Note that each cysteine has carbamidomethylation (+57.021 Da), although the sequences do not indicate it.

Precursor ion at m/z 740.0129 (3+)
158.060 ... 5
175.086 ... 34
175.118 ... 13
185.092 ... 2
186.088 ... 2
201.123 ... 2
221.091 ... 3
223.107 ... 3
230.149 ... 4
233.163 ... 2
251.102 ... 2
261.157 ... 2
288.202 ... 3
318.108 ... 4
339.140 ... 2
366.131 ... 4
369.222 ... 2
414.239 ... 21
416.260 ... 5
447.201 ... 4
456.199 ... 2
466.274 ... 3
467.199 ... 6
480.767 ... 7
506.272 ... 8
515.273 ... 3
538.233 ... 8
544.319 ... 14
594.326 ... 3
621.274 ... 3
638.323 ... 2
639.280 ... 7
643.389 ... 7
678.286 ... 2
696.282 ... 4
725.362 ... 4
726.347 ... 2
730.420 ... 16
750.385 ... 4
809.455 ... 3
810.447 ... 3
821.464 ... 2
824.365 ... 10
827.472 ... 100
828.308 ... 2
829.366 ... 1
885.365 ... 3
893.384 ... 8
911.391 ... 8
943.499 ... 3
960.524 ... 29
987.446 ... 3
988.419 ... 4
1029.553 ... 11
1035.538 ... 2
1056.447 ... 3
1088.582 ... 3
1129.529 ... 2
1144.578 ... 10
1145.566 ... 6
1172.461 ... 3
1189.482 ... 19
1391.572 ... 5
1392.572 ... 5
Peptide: NSHQATGQSYDW[Oxidation]PSVQQIR, fairly confident
Formula: C94H140N30O33; Calculated mass: 2217.0199 Da; Neutral mass: 2217.017 Da
Annotated peaks: 175.118 y1; 185.092 PS internal; 186.088 GQ internal; 223.107 SY-CO internal; 251.102 SY internal; 288.202 y2; 318.108 DW[Oxidation] internal; 339.140 b3; 366.131 SYD internal; 414.239 y7²⁺; 416.260 y3; 447.201 b9-H2O²⁺; 456.199 b9²⁺; 467.199 b4; 506.272 y8-H2O²⁺; 515.273 y8²⁺; 538.233 b5; 544.319 y4; 621.274 b6-H2O; 639.280 b6; 643.389 y5; 678.286 b7-H2O; 696.282 b12²⁺; 730.420 y6; 809.455 y7-H2O; 810.447 y7-NH3; 824.365 b8; 827.472 y7; 893.384 b9-H2O; 911.391 b9; 1029.553 y8; 1056.447 b10-H2O; 1144.578 y9; 1172.461 b11-NH3; 1189.482 b11; 1391.572 b12; 1392.572 b12 isotope

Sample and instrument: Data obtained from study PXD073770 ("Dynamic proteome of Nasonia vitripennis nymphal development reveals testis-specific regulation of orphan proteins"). The sample originates from Nasonia vitripennis. Digested with trypsin. Instrument: Q Exactive HF.